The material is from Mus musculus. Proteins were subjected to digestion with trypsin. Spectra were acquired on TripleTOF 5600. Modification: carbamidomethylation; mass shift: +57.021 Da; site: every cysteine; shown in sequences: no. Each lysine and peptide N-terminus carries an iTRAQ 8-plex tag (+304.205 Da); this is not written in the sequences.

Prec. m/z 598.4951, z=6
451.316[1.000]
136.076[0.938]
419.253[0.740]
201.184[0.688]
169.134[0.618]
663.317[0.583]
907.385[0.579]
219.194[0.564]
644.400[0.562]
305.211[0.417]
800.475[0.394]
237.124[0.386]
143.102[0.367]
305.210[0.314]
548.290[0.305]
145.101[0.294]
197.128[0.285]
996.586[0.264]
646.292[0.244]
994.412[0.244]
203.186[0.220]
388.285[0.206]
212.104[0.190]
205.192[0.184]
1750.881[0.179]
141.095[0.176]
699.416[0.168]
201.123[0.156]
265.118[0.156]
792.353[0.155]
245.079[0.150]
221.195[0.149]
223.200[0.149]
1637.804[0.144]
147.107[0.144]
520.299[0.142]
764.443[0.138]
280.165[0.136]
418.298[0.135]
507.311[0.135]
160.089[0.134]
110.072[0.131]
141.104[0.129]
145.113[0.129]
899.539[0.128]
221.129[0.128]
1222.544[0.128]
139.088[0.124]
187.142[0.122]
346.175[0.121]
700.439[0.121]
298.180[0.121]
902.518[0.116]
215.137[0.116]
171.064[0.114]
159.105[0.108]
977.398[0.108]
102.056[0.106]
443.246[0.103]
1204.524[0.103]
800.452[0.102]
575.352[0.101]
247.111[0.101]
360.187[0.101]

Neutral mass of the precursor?
Subtract 1.00728 from the m/z and multiply the result by 6: 3584.927 Da.

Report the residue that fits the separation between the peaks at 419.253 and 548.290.
Gap 129.037: glutamate (E), residue mass 129.043.

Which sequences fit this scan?
NEDEDSPNKLYTLVTYVPVTTFK
Assignment confidence: 0.99

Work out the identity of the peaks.
136.08 is imm(Y), 305.21 is tag ion, 360.19 is int. YVP, 419.25 is b1, 451.32 is y1, 520.30 is a2, 548.29 is b2, 644.40 is int. PNK, 646.29 is b3-NH3, 663.32 is b3, 699.42 is y3, 792.35 is b4, 800.48 is y4, 899.54 is y5, 907.39 is b5, 977.40 is b6-NH3, 994.41 is b6, 996.59 is y6, 1637.80 is b9, 1750.88 is b10

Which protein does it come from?
Large ribosomal subunit protein eL31 (Rpl31, P62900), residues 93 to 115.

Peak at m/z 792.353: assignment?
m/z 792.353: b4, the first 4 residues (NEDE), charge 1+.

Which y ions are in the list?
y1, y3, y4, y5 and y6.

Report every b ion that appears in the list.
b1, b2, b3, b4, b5, b6, b9 and b10.